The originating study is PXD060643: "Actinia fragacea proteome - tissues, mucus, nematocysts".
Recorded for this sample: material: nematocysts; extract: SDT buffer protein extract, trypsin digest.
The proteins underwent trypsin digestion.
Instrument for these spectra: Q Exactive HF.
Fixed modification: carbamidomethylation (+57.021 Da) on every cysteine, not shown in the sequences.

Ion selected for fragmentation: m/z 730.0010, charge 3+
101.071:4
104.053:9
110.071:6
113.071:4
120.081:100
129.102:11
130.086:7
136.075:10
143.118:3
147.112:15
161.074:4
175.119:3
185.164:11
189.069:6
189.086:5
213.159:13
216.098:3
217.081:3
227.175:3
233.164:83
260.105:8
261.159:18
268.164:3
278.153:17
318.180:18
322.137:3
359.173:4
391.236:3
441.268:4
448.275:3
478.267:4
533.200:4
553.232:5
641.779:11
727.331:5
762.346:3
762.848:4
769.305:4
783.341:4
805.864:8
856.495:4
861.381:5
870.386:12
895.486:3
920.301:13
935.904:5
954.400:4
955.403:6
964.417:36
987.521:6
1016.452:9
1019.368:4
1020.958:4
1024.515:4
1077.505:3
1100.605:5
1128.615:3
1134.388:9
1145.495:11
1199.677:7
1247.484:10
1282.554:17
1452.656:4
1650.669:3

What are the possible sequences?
{"FLGMESAGIHETCYNSIMK": "99%"}

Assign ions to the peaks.
| m/z | ion |
|---|---|
| 147.112 | y1 |
| 278.153 | y2 |
| 391.236 | y3 |
| 478.267 | y4 |
| 1016.452 | y8 |
| 1145.495 | y9 |
| 1282.554 | y10 |
| 641.779 | y10++ |
| 1452.656 | y12 |
| 762.346 | y13++ |
| 805.864 | y14++ |
| 870.386 | y15++ |
| 935.904 | y16++ |
| 964.417 | y17++ |
| 1020.958 | y18++ |
| 261.159 | b2 |
| 318.180 | b3 |
| 129.102 | y1-H2O |
| 130.086 | y1-NH3 |
| 861.381 | y15-H2O++ |
| 955.403 | y17-H2O++ |
| 233.164 | a2 |
| 161.074 | int(GM-CO) |
| 189.069 | int(GM) |
| 189.086 | int(ES-CO) |
| 216.098 | int(SAG) |
| 217.081 | int(ES) |
| 104.053 | imm(M) |
| 110.071 | imm(H) |
| 120.081 | imm(F) |
| 136.075 | imm(Y) |
| 762.848 | y13++ isotope |

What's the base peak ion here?
Ion: imm(F). m/z: 120.081. Corresponds to the immonium ion of phenylalanine.

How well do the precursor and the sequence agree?
The calculated m/z equals 730.0006; accordingly, the error equals +0.6 ppm.